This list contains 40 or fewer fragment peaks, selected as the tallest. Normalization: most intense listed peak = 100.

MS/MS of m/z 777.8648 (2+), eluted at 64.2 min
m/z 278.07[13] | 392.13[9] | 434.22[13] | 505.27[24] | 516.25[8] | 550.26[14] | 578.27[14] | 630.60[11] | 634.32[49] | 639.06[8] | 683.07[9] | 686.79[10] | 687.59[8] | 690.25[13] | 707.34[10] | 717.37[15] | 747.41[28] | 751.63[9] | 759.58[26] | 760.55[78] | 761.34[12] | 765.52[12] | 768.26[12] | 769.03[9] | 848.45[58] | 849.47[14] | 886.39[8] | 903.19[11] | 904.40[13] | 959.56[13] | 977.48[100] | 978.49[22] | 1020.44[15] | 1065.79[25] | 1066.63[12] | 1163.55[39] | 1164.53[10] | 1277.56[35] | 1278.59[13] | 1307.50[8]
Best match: YNNWETIEAWTK, probability 99%
Mods: none; Formula: C72H99N17O22; Monoisotopic mass: 1553.7151 Da; Intensity explained: 63%; Backbone bonds with an ion: 9 of 11; Protein match: Carboxypeptidase B (CPB1, P09955); Residues whose order the peaks leave open: Y1-N2, T11-K12
Annotation:
434.22  y3
505.27  y4
634.32  y5
747.41  y6
848.45  y7
977.48  y8
1163.55  y9
1277.56  y10
278.07  b2
392.13  b3
578.27  b4
707.34  b5
1307.50  b10
959.56  y8-H2O
690.25  b5-NH3
904.40  b7-NH3
550.26  a4
849.47  y7 M+1
978.49  y8 M+1
1164.53  y9 M+1
1278.59  y10 M+1

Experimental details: Digestion of the proteins employed trypsin. These are CID spectra acquired on LTQ Orbitrap Velos. Expect fragment mass errors of up to 0.5 m/z.